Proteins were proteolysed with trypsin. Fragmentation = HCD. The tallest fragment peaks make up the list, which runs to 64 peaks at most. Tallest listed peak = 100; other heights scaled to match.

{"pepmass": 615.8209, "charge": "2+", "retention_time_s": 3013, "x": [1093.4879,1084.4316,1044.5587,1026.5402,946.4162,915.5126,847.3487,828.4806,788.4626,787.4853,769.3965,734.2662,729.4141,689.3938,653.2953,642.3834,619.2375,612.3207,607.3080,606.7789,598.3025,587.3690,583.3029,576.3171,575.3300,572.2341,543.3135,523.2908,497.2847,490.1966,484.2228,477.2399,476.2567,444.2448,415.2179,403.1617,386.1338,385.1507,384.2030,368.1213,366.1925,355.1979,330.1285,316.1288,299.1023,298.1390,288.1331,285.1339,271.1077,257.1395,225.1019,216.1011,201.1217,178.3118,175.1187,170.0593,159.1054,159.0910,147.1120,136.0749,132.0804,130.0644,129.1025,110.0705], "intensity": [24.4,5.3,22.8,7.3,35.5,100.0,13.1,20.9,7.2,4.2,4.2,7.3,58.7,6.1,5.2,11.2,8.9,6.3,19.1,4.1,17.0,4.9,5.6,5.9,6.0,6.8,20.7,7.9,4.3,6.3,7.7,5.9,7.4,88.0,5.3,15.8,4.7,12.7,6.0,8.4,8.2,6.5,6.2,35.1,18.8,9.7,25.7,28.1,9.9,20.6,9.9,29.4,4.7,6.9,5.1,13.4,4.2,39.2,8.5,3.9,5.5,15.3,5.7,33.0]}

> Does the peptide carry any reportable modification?
No modification to report.

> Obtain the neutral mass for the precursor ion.
1229.627 Da, the result of (m/z minus 1.00728) times 2.

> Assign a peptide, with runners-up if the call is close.
WESVSVVPAEK, 99%

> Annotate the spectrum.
{"147.1120": "y1", "444.2448": "y4", "543.3135": "y5", "642.3834": "y6", "729.4141": "y7", "828.4806": "y8", "915.5126": "y9", "1044.5587": "y10", "316.1288": "b2", "403.1617": "b3", "129.1025": "y1-H2O", "1026.5402": "y10-H2O", "385.1507": "b3-H2O", "484.2228": "b4-H2O", "288.1331": "a2", "607.3080": "precursor-NH3++", "298.1390": "PAE internal", "159.0910": "imm. W"}
Probably co-isolated: HFVLDEC[+125.0477]DK (2+, m/z 615.78): b2 285.1339, b3 384.2030, y3 490.1966, b4 497.2847, y4 619.2375, y5 734.2662, y6 847.3487, y7 946.4162, y8 1093.4879